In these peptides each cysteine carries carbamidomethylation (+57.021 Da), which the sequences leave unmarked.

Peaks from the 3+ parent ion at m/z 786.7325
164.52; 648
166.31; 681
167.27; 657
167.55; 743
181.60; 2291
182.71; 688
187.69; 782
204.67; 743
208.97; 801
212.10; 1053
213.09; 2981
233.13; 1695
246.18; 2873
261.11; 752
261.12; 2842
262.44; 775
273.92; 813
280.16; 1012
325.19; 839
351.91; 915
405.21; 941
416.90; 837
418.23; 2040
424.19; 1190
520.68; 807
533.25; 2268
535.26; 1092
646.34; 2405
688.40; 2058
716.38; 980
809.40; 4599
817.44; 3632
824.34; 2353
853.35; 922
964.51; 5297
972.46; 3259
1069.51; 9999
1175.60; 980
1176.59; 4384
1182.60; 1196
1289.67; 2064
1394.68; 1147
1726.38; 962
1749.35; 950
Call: KFELGLEFPN[Deamidated]LPYYIDGDVK (prob. 0.98)
Modified residues: deamidation on N10 | Precursor error: -3.2 ppm | Intensity explained: 72% | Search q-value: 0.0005 | From protein: Glutathione S-transferase class-mu 26 kDa isozyme (P08515) | Protein positions: 45-64 | Taxon: Schistosoma japonicum | Residues whose order the peaks leave open: K1-E3, L4-L6, P9-N10, G17-D18, V19-K20
Peak labels: [(1069.51, "y9"), (964.51, "b8"), (809.40, "y7"), (1176.59, "b10"), (817.44, "b7"), (972.46, "y8"), (213.09, "internal-PN[Deamidated]"), (246.18, "y2"), (261.12, "internal-PY"), (646.34, "y6"), (533.25, "y5"), (1289.67, "b11"), (688.40, "b6"), (418.23, "y4"), (233.13, "internal-PY-CO"), (1182.60, "y10"), (424.19, "internal-PYY"), (1394.68, "y12"), (535.26, "y9++"), (405.21, "b3")]

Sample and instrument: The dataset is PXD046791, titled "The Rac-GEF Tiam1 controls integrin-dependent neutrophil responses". The sample comes from Mus musculus. Recorded for this sample: material: neutrophils; treatment: fMLP; bait GST-Rac1-G15A; extract: GST-Rac1-G15A pull-down, high-pH reversed-phase fractions. Digestion: trypsin. Which instrument and fragmentation? Orbitrap Fusion Lumos and HCD.